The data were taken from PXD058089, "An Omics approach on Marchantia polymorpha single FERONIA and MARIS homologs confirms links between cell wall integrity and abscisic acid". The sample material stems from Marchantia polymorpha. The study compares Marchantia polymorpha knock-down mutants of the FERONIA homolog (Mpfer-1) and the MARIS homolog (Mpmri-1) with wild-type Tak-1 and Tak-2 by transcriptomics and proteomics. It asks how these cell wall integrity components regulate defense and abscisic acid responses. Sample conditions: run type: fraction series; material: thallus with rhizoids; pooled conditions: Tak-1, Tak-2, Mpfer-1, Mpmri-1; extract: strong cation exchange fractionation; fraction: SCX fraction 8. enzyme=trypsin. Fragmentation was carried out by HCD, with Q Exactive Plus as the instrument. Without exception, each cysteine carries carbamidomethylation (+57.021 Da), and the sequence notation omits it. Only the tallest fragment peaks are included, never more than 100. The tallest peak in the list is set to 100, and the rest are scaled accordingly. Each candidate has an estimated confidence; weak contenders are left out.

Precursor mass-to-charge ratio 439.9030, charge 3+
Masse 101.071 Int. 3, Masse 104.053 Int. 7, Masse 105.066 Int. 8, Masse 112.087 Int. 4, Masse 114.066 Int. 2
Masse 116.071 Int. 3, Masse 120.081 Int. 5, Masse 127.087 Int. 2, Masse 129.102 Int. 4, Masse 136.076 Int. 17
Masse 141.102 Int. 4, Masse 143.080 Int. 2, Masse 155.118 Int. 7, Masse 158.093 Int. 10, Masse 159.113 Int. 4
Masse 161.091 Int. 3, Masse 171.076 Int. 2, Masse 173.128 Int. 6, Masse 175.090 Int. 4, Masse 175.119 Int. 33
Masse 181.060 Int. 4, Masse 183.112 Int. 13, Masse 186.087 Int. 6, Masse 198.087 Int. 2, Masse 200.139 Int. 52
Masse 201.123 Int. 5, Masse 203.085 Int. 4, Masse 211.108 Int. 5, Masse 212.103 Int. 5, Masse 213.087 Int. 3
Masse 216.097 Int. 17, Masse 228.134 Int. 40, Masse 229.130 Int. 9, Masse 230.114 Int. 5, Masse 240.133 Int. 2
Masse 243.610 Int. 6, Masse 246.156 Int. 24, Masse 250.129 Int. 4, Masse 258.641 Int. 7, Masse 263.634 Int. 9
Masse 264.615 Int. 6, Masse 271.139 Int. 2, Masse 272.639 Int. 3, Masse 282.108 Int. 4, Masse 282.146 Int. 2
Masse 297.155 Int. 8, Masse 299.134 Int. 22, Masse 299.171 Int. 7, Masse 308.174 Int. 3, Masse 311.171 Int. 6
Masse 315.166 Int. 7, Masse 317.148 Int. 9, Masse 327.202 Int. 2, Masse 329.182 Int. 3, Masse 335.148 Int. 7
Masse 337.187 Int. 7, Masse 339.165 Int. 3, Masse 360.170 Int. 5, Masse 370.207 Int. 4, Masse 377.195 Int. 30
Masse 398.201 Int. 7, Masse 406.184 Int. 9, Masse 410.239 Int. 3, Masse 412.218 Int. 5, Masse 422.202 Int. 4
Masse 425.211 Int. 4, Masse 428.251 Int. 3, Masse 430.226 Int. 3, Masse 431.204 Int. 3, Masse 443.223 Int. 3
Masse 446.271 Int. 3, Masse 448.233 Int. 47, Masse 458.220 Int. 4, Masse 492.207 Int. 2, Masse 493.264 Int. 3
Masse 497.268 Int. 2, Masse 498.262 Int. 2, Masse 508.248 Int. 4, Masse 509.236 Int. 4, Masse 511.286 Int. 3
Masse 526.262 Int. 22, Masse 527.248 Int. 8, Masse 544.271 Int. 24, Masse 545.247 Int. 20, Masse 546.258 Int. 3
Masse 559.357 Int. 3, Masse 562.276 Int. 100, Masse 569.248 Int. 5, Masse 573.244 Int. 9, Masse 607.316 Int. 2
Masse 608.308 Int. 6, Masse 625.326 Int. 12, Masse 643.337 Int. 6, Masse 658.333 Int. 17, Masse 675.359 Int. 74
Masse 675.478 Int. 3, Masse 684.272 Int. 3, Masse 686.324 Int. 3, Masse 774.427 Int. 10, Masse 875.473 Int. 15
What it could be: {"NLSQTVLNAMAR": "99%"}
Modified residues: none
Formula: C54H96N18O18S
Precursor error: +0.1 ppm
Share of listed intensity explained: 73%
Backbone bonds with an ion: 10 of 11
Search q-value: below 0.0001
Taxon: Marchantia polymorpha
Neutral mass: 1316.687 Da
Order taken from the database: N1-L2
Peak labels:
101.071 immonium Q
104.053 immonium M
112.087 immonium R-NH3
158.093 y1-NH3
173.128 int LS-CO
175.090 int AM-CO
175.119 y1
183.112 int LS-H2O
186.087 int NA
198.087 int SQ-H2O
200.139 a2
201.123 int LS
203.085 int AM
211.108 b2-NH3
212.103 int QT-H2O
216.097 int SQ
228.134 b2
229.130 y2-NH3
230.114 int QT
246.156 y2
297.155 b3-H2O
299.171 int LNA
311.171 int LSQ-H2O
315.166 b3
327.202 int VLN
329.182 int LSQ
360.170 y3-NH3
377.195 y3
425.211 b4-H2O
428.251 int TVLN
430.226 int LSQT
431.204 y4-NH3
443.223 b4
448.233 y4
493.264 y9-H2O++
526.262 b5-H2O
527.248 b5-NH3
544.271 b5
545.247 y5-NH3
562.276 y5
625.326 b6-H2O
643.337 b6
658.333 y6-NH3
675.359 y6
774.427 y7
875.473 y8